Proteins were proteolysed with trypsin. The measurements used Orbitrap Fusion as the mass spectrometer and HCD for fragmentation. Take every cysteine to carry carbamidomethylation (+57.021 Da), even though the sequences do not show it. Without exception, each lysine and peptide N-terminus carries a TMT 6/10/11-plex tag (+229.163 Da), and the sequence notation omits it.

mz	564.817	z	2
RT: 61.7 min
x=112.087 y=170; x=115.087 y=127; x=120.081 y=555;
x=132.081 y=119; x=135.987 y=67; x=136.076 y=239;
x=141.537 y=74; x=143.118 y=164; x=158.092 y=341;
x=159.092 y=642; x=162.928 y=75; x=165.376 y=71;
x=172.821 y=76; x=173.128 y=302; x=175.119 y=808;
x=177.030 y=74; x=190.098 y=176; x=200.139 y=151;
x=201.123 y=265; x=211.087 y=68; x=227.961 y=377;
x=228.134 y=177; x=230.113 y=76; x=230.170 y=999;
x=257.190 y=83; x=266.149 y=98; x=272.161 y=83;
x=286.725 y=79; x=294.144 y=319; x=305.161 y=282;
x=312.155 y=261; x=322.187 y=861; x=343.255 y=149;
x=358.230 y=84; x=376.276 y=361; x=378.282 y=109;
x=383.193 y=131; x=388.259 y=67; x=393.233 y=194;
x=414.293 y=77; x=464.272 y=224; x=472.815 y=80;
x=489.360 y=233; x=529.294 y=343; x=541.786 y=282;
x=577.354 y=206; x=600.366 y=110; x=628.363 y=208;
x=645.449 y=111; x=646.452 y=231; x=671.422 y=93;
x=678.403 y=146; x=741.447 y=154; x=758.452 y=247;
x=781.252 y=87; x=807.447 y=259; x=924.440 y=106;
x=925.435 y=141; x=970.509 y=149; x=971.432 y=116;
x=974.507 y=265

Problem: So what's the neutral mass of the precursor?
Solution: Taking the proton mass 1.00728 off the m/z and then multiplying by 2 gives 1127.619 Da.

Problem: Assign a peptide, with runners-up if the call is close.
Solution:
  YALTEFR - 0.98

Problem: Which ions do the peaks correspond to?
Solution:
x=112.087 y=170 immonium R-NH3; x=115.087 y=127 ?; x=120.081 y=555 immonium F;
x=132.081 y=119 ?; x=135.987 y=67 ?; x=136.076 y=239 immonium Y;
x=141.537 y=74 ?; x=143.118 y=164 ?; x=158.092 y=341 y1-NH3;
x=159.092 y=642 ?; x=162.928 y=75 ?; x=165.376 y=71 ?;
x=172.821 y=76 ?; x=173.128 y=302 ?; x=175.119 y=808 y1;
x=177.030 y=74 ?; x=190.098 y=176 ?; x=200.139 y=151 ?;
x=201.123 y=265 ?; x=211.087 y=68 ?; x=227.961 y=377 ?;
x=228.134 y=177 ?; x=230.113 y=76 ?; x=230.170 y=999 whole tag;
x=257.190 y=83 ?; x=266.149 y=98 ?; x=272.161 y=83 ?;
x=286.725 y=79 ?; x=294.144 y=319 ?; x=305.161 y=282 y2-NH3;
x=312.155 y=261 ?; x=322.187 y=861 y2; x=343.255 y=149 ?;
x=358.230 y=84 ?; x=376.276 y=361 ?; x=378.282 y=109 ?;
x=383.193 y=131 ?; x=388.259 y=67 ?; x=393.233 y=194 b1;
x=414.293 y=77 ?; x=464.272 y=224 b2; x=472.815 y=80 ?;
x=489.360 y=233 ?; x=529.294 y=343 ?; x=541.786 y=282 ?;
x=577.354 y=206 b3; x=600.366 y=110 ?; x=628.363 y=208 ?;
x=645.449 y=111 ?; x=646.452 y=231 ?; x=671.422 y=93 ?;
x=678.403 y=146 b4; x=741.447 y=154 ?; x=758.452 y=247 ?;
x=781.252 y=87 ?; x=807.447 y=259 b5; x=924.440 y=106 ?;
x=925.435 y=141 ?; x=970.509 y=149 ?; x=971.432 y=116 ?;
x=974.507 y=265 ?